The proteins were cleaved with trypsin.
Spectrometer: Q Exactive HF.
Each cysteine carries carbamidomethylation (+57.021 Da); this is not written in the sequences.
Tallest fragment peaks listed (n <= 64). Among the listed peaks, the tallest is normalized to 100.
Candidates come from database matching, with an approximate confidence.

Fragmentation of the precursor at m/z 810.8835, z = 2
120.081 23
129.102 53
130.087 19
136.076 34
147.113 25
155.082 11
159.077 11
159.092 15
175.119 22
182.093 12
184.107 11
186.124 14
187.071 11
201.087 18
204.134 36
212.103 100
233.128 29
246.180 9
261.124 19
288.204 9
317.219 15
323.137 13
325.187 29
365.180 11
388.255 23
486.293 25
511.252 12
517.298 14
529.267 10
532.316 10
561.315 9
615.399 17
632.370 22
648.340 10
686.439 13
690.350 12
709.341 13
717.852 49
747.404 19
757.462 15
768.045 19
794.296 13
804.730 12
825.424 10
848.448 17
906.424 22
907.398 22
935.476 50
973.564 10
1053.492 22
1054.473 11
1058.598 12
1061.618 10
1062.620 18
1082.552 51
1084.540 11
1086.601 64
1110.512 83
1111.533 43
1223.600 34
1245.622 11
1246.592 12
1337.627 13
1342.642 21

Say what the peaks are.
| m/z | ion |
|---|---|
| 120.081 | immonium F |
| 129.102 | y_1-H2O |
| 130.087 | y_1-NH3 |
| 147.113 | y_1 |
| 159.077 | a_2 |
| 186.124 | y_2-H2O |
| 187.071 | b_2 |
| 204.134 | y_2 |
| 317.219 | y_3 |
| 325.187 | int. PNL |
| 388.255 | y_4 |
| 511.252 | b_5 |
| 517.298 | y_5 |
| 648.340 | y_6 |
| 709.341 | y_13-NH3^2 |
| 717.852 | y_13^2 |
| 906.424 | y_8 |
| 1053.492 | y_9 |
| 1110.512 | y_10 |
| 1223.600 | y_11 |

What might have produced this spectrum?
GEPNLGFEEMEAIGK 99%

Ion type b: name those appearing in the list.
b2 and b5.

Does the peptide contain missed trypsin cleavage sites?
Missed sites: 0.